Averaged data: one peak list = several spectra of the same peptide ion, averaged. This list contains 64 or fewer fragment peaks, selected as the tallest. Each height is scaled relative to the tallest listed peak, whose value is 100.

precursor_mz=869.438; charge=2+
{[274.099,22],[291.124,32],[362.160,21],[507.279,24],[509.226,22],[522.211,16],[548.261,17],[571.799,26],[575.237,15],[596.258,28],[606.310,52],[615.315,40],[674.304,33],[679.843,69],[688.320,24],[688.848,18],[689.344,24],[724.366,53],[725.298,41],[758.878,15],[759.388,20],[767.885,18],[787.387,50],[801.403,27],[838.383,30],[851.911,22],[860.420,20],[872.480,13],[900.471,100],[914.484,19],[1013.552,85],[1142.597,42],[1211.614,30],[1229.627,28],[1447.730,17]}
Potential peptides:
  VPEGYQLLIESFASQG [99%]
Modifications: none
Calculated monoisotopic mass: 1736.8621 Da
Explained intensity: 60%
Bonds covered: 8 of 15
Order not shown by the fragments: V1-Q6, S14-G16
Peak annotations:
| m/z | ion |
|---|---|
| 274.099 | y3-NH3 |
| 291.124 | y3 |
| 362.160 | y4 |
| 509.226 | y5 |
| 575.237 | internal PEGYQ |
| 596.258 | y6 |
| 674.304 | b6 |
| 688.320 | internal PEGYQL |
| 725.298 | y7 |
| 759.388 | a7 |
| 787.387 | b7 |
| 838.383 | y8 |
| 860.420 | precursor-H2O²⁺ |
| 872.480 | a8 |
| 900.471 | b8 |
| 1013.552 | b9 |
| 1142.597 | b10 |
| 1211.614 | b11-H2O |
| 1229.627 | b11 |
| 1447.730 | b13 |

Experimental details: The material is from Zea mays. Fragmentation = CID.